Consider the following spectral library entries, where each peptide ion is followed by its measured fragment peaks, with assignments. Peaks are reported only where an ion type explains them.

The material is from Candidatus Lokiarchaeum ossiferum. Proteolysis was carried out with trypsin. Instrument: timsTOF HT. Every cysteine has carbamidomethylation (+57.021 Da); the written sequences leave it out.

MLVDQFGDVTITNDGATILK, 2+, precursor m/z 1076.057
459.229 [34] b4,
474.323 [22] y4,
602.390 [28] y6,
734.353 [68] b6,
831.452 [76] y8,
837.950 [27] y16-H2O++,
846.955 [27] y16++,
904.460 [42] y17++,
932.500 [51] y9,
933.498 [61] y9 iso1,
954.010 [24] y18++,
1005.472 [100] b9,
1045.596 [100] y10,
1067.551 [78] p-NH3++,
1106.500 [25] b10,
1107.509 [30] b10 iso1,
1146.630 [74] y11,
1245.699 [42] y12,
1417.762 [37] y14
ID confidence: secure

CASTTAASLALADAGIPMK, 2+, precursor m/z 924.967
375.205 [100] y3,
402.142 [19] b4-H2O,
521.203 [17] b5,
574.220 [21] b6-H2O,
592.236 [21] b6,
616.347 [53] y6,
645.258 [18] b7-H2O,
663.282 [56] b7,
731.367 [34] y7,
732.301 [20] b8-H2O,
802.406 [26] y8,
845.380 [40] b9-H2O,
915.499 [77] y9,
916.403 [35] b10-H2O,
916.454 [31] p-NH3++,
986.535 [64] y10,
1047.516 [17] b11,
1099.600 [16] y11,
1186.638 [39] y12,
1257.681 [37] y13,
1328.705 [17] y14
ID confidence: secure